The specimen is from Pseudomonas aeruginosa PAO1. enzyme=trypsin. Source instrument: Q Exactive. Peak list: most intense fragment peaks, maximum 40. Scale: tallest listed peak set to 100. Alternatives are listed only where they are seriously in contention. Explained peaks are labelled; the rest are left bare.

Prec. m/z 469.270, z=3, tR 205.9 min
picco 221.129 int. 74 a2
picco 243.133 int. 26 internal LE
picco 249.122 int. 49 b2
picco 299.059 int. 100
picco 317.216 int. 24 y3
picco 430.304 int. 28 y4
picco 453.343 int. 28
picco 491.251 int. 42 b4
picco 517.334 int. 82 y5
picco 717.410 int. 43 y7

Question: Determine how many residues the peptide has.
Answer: The peptide has 13 residues.

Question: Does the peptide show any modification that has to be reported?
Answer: Modifications to report: none.

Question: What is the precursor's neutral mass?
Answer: It comes to 1404.788 Da, via (m/z − 1.00728) × 3.

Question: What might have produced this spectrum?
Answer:
1) TFLEVVAESLGLK [0.99]